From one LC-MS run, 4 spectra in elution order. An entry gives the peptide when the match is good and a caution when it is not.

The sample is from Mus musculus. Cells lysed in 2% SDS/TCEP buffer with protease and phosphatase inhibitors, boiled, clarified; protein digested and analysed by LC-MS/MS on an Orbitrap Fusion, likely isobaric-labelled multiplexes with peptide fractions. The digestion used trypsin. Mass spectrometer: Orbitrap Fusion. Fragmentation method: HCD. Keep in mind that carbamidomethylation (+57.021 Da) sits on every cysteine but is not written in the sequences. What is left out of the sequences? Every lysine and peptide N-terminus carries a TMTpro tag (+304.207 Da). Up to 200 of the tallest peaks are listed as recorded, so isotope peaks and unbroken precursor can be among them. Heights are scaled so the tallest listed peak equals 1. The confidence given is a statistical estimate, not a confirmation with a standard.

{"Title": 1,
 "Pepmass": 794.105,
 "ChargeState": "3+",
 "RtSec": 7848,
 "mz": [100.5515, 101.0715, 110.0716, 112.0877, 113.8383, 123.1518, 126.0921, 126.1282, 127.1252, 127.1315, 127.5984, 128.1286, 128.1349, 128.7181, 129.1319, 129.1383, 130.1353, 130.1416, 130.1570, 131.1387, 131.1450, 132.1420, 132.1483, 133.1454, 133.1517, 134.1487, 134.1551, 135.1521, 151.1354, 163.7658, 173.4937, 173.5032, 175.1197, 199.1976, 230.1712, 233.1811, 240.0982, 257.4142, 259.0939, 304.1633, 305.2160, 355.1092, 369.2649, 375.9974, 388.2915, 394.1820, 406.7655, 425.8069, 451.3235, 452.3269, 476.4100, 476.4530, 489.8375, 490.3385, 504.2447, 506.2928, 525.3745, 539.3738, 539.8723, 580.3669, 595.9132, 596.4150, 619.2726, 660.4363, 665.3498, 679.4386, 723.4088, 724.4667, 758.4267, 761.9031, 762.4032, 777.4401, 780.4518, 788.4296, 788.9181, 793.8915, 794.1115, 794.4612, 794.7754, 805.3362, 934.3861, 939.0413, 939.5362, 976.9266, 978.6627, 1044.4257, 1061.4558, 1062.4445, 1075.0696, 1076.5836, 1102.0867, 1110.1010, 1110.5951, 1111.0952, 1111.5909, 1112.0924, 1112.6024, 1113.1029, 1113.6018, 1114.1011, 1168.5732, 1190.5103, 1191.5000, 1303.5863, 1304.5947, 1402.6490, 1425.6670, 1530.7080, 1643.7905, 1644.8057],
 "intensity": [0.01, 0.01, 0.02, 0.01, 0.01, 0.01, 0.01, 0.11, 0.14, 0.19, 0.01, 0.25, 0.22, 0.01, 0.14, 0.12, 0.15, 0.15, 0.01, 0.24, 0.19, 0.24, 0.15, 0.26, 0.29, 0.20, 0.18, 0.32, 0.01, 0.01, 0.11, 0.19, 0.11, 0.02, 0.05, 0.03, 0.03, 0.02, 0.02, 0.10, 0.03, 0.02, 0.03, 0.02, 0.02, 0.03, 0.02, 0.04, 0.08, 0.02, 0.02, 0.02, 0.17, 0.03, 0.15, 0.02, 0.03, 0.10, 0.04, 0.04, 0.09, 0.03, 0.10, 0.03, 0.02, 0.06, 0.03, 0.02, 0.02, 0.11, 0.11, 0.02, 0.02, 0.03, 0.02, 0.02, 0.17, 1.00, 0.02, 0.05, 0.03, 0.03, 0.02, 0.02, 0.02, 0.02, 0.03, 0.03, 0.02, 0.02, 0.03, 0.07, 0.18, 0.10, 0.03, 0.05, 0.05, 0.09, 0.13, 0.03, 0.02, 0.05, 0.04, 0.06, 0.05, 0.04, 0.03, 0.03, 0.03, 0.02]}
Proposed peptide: KIQVLQ[Deamidated]QQADDAEER [probable, 95%]
Bonds covered: 12 of 14
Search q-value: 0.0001
Interpreted peaks: 101.0715 [immonium Q]; 112.0877 [immonium R-NH3]; 126.1282 [reporter ion]; 127.1252 [reporter ion]; 127.1315 [reporter ion]; 128.1286 [reporter ion]; 128.1349 [reporter ion]; 129.1319 [reporter ion]; 129.1383 [reporter ion]; 130.1353 [reporter ion]; 130.1416 [reporter ion]; 131.1387 [reporter ion]; 131.1450 [reporter ion]; 132.1420 [reporter ion]; 132.1483 [reporter ion]; 133.1454 [reporter ion]; 133.1517 [reporter ion]; 134.1487 [reporter ion]; 134.1551 [reporter ion]; 135.1521 [reporter ion]; 175.1197 [y1]; 259.0939 [int. EE]; 304.1633 [y2]; 305.2160 [intact tag]; 369.2649 [b1++]; 425.8069 [b2++]; 489.8375 [b3++]; 490.3385 [b3++ iso1]; 504.2447 [y4]; 539.3738 [b4++]; 539.8723 [b4++ iso1]; 595.9132 [b5++]; 596.4150 [b5++ iso1]; 619.2726 [y5]; 660.4363 [b6++]; 724.4667 [b7++]; 788.4296 [precursor-NH3+++]; 794.1115 [precursor+++]; 805.3362 [y7]; 939.0413 [b11++]; 939.5362 [b11++ iso1]; 978.6627 [b3]; 1044.4257 [y9-NH3]; 1061.4558 [y9]; 1190.5103 [y10]; 1303.5863 [y11]; 1304.5947 [y11 iso1]; 1402.6490 [y12]; 1530.7080 [y13]; 1643.7905 [y14]; 1644.8057 [y14 iso1]

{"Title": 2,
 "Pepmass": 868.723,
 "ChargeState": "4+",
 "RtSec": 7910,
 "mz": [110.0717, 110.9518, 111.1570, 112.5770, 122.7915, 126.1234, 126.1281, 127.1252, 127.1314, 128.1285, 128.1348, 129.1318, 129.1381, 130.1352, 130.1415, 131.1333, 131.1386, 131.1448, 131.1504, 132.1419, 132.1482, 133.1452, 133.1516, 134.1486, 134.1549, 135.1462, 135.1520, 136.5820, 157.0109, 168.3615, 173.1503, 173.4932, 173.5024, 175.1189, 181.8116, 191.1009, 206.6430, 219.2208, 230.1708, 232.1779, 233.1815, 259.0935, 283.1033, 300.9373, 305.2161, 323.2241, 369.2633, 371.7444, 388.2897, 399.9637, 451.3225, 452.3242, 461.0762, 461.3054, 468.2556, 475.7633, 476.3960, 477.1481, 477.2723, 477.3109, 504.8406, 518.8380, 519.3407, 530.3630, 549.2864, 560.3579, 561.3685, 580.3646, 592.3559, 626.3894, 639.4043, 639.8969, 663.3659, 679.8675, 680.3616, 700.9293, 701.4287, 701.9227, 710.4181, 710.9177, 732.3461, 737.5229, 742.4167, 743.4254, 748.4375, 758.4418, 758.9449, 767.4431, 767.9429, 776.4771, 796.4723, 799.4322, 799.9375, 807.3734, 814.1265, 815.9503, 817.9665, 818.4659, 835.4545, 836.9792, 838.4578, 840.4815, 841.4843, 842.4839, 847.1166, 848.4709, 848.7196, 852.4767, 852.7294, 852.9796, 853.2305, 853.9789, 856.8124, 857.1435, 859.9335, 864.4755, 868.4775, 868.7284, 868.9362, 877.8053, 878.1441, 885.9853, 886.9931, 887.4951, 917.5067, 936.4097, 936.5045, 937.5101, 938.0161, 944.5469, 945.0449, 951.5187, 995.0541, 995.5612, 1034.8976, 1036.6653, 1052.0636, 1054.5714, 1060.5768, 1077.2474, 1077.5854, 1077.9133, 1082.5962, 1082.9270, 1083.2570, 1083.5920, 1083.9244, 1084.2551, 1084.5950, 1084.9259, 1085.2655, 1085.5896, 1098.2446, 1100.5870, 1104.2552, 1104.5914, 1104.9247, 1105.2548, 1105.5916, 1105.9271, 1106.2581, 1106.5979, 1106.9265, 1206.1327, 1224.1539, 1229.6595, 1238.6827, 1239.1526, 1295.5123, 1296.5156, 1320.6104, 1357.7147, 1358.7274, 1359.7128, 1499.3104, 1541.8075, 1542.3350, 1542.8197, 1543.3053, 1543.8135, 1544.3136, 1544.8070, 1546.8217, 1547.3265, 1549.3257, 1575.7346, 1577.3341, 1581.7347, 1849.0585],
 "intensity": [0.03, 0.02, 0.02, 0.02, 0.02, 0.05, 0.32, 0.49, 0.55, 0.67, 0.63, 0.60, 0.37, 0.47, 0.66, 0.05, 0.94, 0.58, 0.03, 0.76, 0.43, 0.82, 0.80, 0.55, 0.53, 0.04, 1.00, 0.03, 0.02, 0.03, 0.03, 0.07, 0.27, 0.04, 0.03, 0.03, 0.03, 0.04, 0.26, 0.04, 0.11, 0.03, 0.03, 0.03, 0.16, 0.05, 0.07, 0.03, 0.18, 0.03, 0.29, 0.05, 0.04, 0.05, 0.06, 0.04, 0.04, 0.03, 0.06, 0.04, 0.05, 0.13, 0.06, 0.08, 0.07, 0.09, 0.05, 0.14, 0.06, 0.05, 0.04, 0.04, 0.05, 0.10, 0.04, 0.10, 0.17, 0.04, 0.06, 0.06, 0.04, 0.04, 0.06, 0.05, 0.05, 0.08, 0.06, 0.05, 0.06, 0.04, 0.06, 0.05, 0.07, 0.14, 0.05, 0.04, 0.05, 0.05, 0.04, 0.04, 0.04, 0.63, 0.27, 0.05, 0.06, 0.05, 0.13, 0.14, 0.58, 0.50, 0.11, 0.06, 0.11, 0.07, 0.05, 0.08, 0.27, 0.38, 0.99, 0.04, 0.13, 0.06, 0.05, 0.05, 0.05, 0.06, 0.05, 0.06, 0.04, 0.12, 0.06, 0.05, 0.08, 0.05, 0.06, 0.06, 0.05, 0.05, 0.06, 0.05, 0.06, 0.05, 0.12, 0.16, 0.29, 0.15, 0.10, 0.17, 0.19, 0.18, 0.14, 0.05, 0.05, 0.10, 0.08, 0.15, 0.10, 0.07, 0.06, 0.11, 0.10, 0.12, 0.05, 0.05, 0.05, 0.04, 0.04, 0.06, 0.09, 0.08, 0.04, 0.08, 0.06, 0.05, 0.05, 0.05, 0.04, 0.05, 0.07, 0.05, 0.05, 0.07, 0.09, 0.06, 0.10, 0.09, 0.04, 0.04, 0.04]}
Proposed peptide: KLGEM[Oxidation]WNN[Deamidated]TAADDKQPYEK [uncertain, 60%] / KLGEM[Oxidation]WNNTAADDKQPYEK isolated at M+1 [outside chance, 35%]
Protein match: High mobility group protein B1 (Hmgb1, P63158)
Interpreted peaks for the first candidate: 126.1234 [reporter ion]; 126.1281 [reporter ion]; 127.1252 [reporter ion]; 127.1314 [reporter ion]; 128.1285 [reporter ion]; 128.1348 [reporter ion]; 129.1318 [reporter ion]; 129.1381 [reporter ion]; 130.1352 [reporter ion]; 130.1415 [reporter ion]; 131.1333 [reporter ion]; 131.1386 [reporter ion]; 131.1448 [reporter ion]; 131.1504 [reporter ion]; 132.1419 [reporter ion]; 132.1482 [reporter ion]; 133.1452 [reporter ion]; 133.1516 [reporter ion]; 134.1486 [reporter ion]; 134.1549 [reporter ion]; 135.1462 [reporter ion]; 135.1520 [reporter ion]; 305.2161 [intact tag]; 369.2633 [b1++]; 451.3225 [y1]; 452.3242 [y1 iso1]; 475.7633 [y5-H2O++]; 518.8380 [b4++]; 519.3407 [b4++ iso1]; 580.3646 [y2]; 592.3559 [b5++]; 663.3659 [int. DDK]; 700.9293 [y6++]; 701.4287 [y6++ iso1]; 737.5229 [b1]; 742.4167 [b7++]; 758.4418 [y7++]; 758.9449 [y7++ iso1]; 799.9375 [b8++]; 815.9503 [y8++]; 835.4545 [b14+++]; 840.4815 [y4]; 841.4843 [y4 iso1]; 842.4839 [y4 iso2]; 852.7294 [precursor-CH4SO++++]; 852.9796 [precursor-CH4SO++++ iso1]; 853.2305 [precursor-CH4SO++++ iso2]; 864.4755 [precursor-NH3++++]; 868.7284 [precursor++++]; 878.1441 [b15+++]; 885.9853 [b10++]; 937.5101 [y11++]; 938.0161 [y11++ iso1]; 951.5187 [y5-NH3]; 1036.6653 [b4]; 1052.0636 [y13++]

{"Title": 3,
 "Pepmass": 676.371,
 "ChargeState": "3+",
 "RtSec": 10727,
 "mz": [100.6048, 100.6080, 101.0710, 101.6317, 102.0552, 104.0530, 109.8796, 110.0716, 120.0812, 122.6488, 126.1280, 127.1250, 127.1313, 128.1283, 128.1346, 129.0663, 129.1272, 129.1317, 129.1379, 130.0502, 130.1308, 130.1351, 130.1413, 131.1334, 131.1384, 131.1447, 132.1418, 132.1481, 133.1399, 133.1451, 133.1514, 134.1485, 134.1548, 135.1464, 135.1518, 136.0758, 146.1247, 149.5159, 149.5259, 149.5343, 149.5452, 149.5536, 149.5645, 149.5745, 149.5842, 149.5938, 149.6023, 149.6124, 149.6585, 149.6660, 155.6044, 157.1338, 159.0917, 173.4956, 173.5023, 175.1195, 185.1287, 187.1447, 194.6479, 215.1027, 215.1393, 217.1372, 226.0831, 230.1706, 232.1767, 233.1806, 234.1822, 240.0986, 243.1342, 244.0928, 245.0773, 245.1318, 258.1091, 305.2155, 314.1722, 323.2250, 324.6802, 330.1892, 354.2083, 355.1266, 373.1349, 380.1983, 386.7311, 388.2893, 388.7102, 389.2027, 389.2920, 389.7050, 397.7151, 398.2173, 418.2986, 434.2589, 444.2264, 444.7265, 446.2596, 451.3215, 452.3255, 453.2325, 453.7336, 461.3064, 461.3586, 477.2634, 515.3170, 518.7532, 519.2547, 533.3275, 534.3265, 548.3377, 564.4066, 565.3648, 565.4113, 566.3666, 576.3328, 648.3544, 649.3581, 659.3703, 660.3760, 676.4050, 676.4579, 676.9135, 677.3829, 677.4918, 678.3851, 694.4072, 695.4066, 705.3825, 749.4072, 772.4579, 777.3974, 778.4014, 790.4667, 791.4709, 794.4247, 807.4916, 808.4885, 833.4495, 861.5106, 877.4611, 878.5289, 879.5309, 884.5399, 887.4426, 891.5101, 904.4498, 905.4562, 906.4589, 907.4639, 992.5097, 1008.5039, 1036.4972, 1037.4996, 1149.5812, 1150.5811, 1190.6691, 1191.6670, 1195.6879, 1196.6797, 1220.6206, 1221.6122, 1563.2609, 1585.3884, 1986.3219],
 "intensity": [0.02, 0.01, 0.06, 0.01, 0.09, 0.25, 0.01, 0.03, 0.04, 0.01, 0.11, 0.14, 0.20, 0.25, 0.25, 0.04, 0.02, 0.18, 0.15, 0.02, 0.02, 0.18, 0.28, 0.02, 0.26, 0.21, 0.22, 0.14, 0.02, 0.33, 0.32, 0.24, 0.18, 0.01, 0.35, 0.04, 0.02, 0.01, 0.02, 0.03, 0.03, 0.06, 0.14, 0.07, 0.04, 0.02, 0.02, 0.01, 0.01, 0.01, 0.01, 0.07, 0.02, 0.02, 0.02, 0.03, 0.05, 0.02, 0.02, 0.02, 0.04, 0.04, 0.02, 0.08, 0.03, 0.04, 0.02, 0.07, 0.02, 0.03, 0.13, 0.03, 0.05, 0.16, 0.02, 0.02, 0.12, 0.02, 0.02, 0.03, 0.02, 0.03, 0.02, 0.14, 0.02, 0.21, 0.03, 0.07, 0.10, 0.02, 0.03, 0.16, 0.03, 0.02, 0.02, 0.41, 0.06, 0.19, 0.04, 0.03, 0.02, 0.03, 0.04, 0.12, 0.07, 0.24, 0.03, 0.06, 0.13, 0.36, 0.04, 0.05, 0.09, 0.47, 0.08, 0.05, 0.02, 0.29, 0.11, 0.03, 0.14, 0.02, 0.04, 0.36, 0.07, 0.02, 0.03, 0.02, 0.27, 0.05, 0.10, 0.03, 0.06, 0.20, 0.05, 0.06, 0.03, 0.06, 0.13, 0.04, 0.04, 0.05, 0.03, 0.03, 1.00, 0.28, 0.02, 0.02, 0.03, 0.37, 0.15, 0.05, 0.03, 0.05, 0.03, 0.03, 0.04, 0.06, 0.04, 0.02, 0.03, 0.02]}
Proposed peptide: EVDEQMLAIQ[Deamidated]NK [secure, 99%]
Bonds covered: 11 of 11
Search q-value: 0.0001
Protein match: Tubulin beta-6 chain (Tubb6, Q922F4)
Interpreted peaks: 101.0710 [immonium Q]; 102.0552 [immonium E]; 104.0530 [immonium M]; 126.1280 [reporter ion]; 127.1250 [reporter ion]; 127.1313 [reporter ion]; 128.1283 [reporter ion]; 128.1346 [reporter ion]; 129.1272 [reporter ion]; 129.1317 [reporter ion]; 129.1379 [reporter ion]; 130.1308 [reporter ion]; 130.1351 [reporter ion]; 130.1413 [reporter ion]; 131.1334 [reporter ion]; 131.1384 [reporter ion]; 131.1447 [reporter ion]; 132.1418 [reporter ion]; 132.1481 [reporter ion]; 133.1399 [reporter ion]; 133.1451 [reporter ion]; 133.1514 [reporter ion]; 134.1485 [reporter ion]; 134.1548 [reporter ion]; 135.1464 [reporter ion]; 135.1518 [reporter ion]; 157.1338 [int. LA-CO]; 185.1287 [int. LA]; 215.1027 [int. VD]; 215.1393 [int. IQ[Deamidated]-CO]; 217.1372 [int. ML-CO]; 240.0986 [int. EQ-H2O]; 243.1342 [int. IQ[Deamidated]]; 244.0928 [int. Q[Deamidated]N]; 245.0773 [int. DE]; 245.1318 [int. ML]; 258.1091 [int. EQ]; 305.2155 [intact tag]; 314.1722 [int. AIQ[Deamidated]]; 355.1266 [int. DEQ-H2O]; 373.1349 [int. DEQ]; 434.2589 [b1]; 444.2264 [int. QMLA]; 451.3215 [y1]; 452.3255 [y1 iso1]; 515.3170 [b2-H2O]; 533.3275 [b2]; 534.3265 [b2 iso1]; 548.3377 [y2-NH3]; 565.3648 [y2]; 566.3666 [y2 iso1]; 648.3544 [b3]; 649.3581 [b3 iso1]; 694.4072 [y3]; 695.4066 [y3 iso1]; 749.4072 [a4]; 777.3974 [b4]; 778.4014 [b4 iso1]; 790.4667 [y4-NH3]; 791.4709 [y4-NH3 iso1]; 807.4916 [y4]; 808.4885 [y4 iso1]; 861.5106 [y5-NH3]; 877.4611 [a5]; 878.5289 [y5]; 879.5309 [y5 iso1]; 887.4426 [b5-H2O]; 905.4562 [b5]; 906.4589 [b5 iso1]; 907.4639 [b5 iso2]; 1008.5039 [a6]; 1036.4972 [b6]; 1037.4996 [b6 iso1]; 1149.5812 [b7]; 1150.5811 [b7 iso1]; 1220.6206 [b8]

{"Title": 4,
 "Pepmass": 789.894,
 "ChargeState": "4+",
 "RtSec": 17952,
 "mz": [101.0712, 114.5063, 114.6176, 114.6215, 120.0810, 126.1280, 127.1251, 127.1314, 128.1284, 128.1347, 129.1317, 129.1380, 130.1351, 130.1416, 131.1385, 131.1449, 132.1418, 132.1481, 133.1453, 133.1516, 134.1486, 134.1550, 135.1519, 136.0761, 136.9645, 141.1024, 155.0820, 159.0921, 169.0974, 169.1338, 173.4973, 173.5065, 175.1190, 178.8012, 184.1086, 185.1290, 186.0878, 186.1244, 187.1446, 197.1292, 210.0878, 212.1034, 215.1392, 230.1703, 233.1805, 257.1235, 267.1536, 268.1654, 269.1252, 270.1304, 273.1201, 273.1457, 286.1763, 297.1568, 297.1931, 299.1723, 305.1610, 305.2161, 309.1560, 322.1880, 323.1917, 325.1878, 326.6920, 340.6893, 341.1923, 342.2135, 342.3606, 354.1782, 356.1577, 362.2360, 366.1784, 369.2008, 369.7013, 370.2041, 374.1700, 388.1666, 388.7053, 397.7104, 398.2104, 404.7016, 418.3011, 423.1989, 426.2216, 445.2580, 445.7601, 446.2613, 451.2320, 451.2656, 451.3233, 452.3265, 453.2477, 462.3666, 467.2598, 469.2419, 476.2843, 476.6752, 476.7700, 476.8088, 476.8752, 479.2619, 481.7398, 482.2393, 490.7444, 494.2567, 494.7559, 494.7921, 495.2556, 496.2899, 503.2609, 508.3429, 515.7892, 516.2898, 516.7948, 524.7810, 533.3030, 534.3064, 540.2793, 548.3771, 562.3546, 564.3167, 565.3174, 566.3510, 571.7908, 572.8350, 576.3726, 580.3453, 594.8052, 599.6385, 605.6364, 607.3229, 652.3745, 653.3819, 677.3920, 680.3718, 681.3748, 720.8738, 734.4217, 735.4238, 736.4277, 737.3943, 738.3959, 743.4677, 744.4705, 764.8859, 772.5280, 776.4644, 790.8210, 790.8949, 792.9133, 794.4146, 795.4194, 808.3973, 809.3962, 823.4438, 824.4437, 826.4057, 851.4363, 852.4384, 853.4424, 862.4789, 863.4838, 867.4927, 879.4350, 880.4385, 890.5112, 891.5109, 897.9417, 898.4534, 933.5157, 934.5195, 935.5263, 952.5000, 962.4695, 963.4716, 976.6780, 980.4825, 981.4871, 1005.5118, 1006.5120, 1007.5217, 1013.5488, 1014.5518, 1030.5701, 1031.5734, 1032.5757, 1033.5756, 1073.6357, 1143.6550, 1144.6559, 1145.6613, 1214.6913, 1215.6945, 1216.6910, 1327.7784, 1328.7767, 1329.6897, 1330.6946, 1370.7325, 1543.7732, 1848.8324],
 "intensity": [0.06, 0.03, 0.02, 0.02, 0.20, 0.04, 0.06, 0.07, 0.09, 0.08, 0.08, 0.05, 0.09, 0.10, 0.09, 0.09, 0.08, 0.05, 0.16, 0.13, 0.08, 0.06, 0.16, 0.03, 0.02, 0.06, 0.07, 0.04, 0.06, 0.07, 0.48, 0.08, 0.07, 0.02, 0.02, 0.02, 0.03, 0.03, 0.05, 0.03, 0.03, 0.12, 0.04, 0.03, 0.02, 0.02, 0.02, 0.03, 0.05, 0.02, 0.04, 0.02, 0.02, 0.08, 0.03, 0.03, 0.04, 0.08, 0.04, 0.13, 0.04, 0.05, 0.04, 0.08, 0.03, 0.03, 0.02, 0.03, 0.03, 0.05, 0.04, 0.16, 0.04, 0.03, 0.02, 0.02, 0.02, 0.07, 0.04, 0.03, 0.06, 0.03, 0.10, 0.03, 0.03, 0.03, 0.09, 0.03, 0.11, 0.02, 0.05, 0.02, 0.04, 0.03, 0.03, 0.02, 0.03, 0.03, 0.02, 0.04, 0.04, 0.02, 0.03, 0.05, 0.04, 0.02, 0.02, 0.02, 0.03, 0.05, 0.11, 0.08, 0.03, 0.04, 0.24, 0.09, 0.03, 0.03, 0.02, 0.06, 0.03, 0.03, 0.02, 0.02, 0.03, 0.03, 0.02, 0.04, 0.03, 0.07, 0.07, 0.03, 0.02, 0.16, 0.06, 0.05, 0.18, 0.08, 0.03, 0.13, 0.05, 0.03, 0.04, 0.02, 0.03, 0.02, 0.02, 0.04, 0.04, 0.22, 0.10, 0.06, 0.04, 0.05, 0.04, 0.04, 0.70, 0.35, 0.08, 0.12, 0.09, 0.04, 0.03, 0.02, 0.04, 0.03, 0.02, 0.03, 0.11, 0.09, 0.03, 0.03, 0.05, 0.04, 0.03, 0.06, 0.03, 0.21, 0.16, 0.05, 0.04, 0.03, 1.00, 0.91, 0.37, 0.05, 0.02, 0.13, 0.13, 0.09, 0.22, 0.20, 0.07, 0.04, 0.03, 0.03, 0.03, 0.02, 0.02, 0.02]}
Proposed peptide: unknown